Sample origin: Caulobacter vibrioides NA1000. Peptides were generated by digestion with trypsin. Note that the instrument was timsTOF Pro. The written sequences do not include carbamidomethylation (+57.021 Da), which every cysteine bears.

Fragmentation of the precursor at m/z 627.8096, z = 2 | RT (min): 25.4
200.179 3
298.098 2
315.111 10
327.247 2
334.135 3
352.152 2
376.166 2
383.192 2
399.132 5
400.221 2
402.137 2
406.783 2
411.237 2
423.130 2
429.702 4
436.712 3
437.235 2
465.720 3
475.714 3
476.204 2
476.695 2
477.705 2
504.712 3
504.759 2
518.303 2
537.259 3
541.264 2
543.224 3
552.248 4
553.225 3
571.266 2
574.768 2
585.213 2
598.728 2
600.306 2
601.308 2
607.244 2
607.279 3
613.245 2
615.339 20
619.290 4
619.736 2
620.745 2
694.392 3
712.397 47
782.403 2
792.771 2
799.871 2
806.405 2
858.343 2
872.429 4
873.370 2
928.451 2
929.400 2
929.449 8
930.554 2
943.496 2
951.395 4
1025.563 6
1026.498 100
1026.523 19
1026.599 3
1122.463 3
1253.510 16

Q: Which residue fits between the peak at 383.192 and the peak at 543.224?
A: The separation is 160.032, consistent with cysteine (C) with carbamidomethylation at residue mass 160.031.

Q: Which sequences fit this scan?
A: IDPGCPPELTR
Est. probability: 99%

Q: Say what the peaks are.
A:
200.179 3 n/a
298.098 2 n/a
315.111 10 internal PGC
327.247 2 n/a
334.135 3 n/a
352.152 2 n/a
376.166 2 n/a
383.192 2 b(4)
399.132 5 n/a
400.221 2 n/a
402.137 2 n/a
406.783 2 n/a
411.237 2 n/a
423.130 2 n/a
429.702 4 n/a
436.712 3 y(7)++
437.235 2 internal PPEL
465.720 3 n/a
475.714 3 n/a
476.204 2 n/a
476.695 2 n/a
477.705 2 n/a
504.712 3 n/a
504.759 2 y(9)-H2O++
518.303 2 y(4)
537.259 3 n/a
541.264 2 n/a
543.224 3 b(5)
552.248 4 n/a
553.225 3 n/a
571.266 2 y(10)++
574.768 2 n/a
585.213 2 n/a
598.728 2 n/a
600.306 2 n/a
601.308 2 n/a
607.244 2 n/a
607.279 3 n/a
613.245 2 n/a
615.339 20 y(5)
619.290 4 parent-NH3++
619.736 2 n/a
620.745 2 n/a
694.392 3 y(6)-H2O
712.397 47 y(6)
782.403 2 n/a
792.771 2 n/a
799.871 2 n/a
806.405 2 n/a
858.343 2 n/a
872.429 4 y(7)
873.370 2 n/a
928.451 2 n/a
929.400 2 n/a
929.449 8 y(8)
930.554 2 n/a
943.496 2 n/a
951.395 4 n/a
1025.563 6 n/a
1026.498 100 y(9)
1026.523 19 n/a
1026.599 3 n/a
1122.463 3 n/a
1253.510 16 n/a

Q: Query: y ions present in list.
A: y4, y5, y6, y7, y8, y9 and y10.

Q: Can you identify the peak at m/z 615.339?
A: That peak, m/z 615.339, is y(5): the last 5 residues (PELTR), charge 1+.

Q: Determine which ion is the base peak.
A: At m/z 1026.498: y(9), corresponding to the last 9 residues (PGCPPELTR), charge 1+.

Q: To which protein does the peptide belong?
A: Proline iminopeptidase (CCNA_00357, A0A0H3C4C7), residues 405 to 415.